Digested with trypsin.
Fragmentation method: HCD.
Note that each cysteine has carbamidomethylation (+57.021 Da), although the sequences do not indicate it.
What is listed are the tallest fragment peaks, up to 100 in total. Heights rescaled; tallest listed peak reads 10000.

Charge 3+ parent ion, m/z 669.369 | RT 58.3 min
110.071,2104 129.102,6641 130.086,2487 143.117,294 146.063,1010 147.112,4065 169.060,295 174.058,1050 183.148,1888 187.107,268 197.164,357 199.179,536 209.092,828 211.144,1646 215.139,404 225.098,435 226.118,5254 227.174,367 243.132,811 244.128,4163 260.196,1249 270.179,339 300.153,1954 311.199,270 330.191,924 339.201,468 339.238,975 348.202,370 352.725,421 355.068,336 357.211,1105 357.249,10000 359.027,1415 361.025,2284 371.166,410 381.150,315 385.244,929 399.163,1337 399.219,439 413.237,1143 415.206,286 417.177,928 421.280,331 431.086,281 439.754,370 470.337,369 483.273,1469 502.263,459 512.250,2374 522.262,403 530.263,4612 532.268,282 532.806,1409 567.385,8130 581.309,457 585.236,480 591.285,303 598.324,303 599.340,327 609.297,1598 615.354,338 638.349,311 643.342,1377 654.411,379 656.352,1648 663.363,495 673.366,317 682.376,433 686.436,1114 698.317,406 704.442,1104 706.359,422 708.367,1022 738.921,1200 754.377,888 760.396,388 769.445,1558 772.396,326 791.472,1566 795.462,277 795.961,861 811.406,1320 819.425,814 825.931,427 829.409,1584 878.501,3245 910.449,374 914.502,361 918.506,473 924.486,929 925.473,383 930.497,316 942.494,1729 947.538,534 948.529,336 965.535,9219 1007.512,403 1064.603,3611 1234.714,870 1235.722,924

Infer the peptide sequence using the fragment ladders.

The precursor is at m/z 669.369, its charge is 3+, and its neutral mass is 2005.085 Da.

y series, reading in from the C-terminus, initial value water plus a proton (19.018):
y1 147.112: +128.094 = K
y2 260.196: +113.084 = L/I
y3 357.249: +97.053 = P
y4 470.337: +113.088 = L/I
y5 567.385: +97.048 = P
y6 704.442: +137.057 = H
y7 791.472: +87.030 = S
y8 878.501: +87.029 = S
y9 965.535: +87.034 = S
y10 1064.603: +99.068 = V
y12 1234.714: +170.111 = a gap consistent with A + V, or G + L/I
From the end of the y ladder to the whole peptide (MH+): 771.38 = a gap, left open

The b ladder begins at 1.007 (a proton) and is read from the N-terminus:
b1 174.058: +173.051 = M with the terminal +42.01
b3 417.177: +243.119 = a gap consistent with D + K, or G + W, or R + S
b4 530.263: +113.086 = L/I
b5 643.342: +113.079 = L/I
b6 772.396: +129.054 = E
b7 829.409: +57.013 = G
b8 942.494: +113.085 = L/I

Together the steps give [Acetyl]-M{243.119}LLEGLVSSSHPLPLK, with each open stretch written as its mass. Leu and Ile weigh the same, so both are written L.

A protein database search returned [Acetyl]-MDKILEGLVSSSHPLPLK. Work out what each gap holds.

DK accounts for the 243.119 gap (calc. 243.122).
Whole peptide: calculated 2005.092 Da, measured 2005.085.

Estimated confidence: 99%
Labelled peaks:
147.112: y1
260.196: y2
357.249: y3
470.337: y4
567.385: y5
704.442: y6
352.725: y6++
791.472: y7
878.501: y8
439.754: y8++
965.535: y9
483.273: y9++
1064.603: y10
532.806: y10++
1234.714: y12
682.376: y13++
738.921: y14++
795.462: y15++
174.058: b1
417.177: b3
209.092: b3++
530.263: b4
643.342: b5
772.396: b6
829.409: b7
415.206: b7++
942.494: b8
930.497: b17++
129.102: y1-H2O
130.086: y1-NH3
339.238: y3-H2O
947.538: y9-H2O
673.366: y13-H2O++
399.163: b3-H2O
512.250: b4-H2O
754.377: b6-H2O
811.406: b7-H2O
924.486: b8-H2O
925.473: b8-NH3
146.063: a1
615.354: a5
914.502: a8
663.363: precursor-H2O+++
183.148: PL-CO internal
187.107: VS internal
199.179: IL-CO internal
211.144: PL internal
215.139: LE-CO internal
225.098: SH internal
227.174: IL internal
243.132: LE internal
244.128: DK internal
270.179: GLV internal
300.153: LEG internal
348.202: HPL internal
357.211: DKI internal
399.219: EGLV internal
413.237: ILEG internal
421.280: PLPL internal
110.071: Imm-H
1235.722: y12 iso1